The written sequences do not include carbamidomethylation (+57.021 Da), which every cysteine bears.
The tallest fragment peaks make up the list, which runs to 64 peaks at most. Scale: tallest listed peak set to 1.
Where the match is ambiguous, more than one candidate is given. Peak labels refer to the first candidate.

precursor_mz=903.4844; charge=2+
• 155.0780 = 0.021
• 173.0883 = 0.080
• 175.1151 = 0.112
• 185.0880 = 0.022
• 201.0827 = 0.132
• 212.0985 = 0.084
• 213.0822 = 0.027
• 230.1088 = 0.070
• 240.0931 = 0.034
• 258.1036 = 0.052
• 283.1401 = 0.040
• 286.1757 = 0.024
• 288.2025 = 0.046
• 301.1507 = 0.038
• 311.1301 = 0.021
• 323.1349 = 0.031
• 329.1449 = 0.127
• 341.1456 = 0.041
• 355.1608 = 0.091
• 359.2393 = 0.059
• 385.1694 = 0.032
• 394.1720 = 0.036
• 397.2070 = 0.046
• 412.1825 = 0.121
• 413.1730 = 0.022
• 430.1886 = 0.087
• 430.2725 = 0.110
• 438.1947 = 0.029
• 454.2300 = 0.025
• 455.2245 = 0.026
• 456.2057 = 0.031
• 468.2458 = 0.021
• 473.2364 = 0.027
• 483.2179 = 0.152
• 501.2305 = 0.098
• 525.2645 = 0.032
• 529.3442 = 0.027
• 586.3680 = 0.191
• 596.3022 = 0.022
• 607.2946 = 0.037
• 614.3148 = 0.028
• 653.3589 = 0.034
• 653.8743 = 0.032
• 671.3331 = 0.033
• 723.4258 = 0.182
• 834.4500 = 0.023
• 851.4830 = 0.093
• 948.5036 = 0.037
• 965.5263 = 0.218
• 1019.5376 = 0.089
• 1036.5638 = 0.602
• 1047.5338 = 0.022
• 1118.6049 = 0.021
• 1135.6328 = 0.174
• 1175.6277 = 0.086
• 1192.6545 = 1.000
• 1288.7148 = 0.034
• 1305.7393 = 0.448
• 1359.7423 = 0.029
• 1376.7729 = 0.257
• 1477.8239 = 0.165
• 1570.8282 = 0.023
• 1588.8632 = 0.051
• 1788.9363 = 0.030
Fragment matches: 288.2025 y2; 359.2393 y3; 430.2725 y4; 529.3442 y5; 586.3680 y6; 723.4258 y7; 851.4830 y8; 965.5263 y9; 1036.5638 y10; 1135.6328 y11; 1192.6545 y12; 1305.7393 y13; 1376.7729 y14; 1477.8239 y15; 329.1449 b3; 430.1886 b4; 501.2305 b5; 614.3148 b6; 671.3331 b7; 834.4500 y8-NH3; 948.5036 y9-NH3; 1019.5376 y10-NH3; 1118.6049 y11-NH3; 1175.6277 y12-NH3; 1288.7148 y13-NH3; 1359.7423 y14-NH3; 1588.8632 y16-NH3; 412.1825 b4-H2O; 483.2179 b5-H2O; 596.3022 b6-H2O; 301.1507 a3; 473.2364 a5; 286.1757 int(TAL)
Candidates, best first:
#1 AEQTALGVANQHGVAALR 0.99
Molecular formula: C76H128N26O25
Theoretical neutral mass: 1804.9544 Da
Explained intensity: 78%
Bonds covered: 14 of 17
Measured neutral mass: 1804.954 Da
Stretches of unproven order: A1-Q3, L17-R18

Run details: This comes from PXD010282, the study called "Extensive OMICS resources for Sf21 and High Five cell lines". The study's record names Spodoptera frugiperda and Trichoplusia ni. Sample details: strain: Sf21; material: cells; extract: tryptic peptides, high pH reversed-phase prefractionated; method: MaxQuant Andromeda peak list, HCD FTMS. Cleaved with trypsin. Fragments with a clear isotope pattern were recalculated as singly charged ions.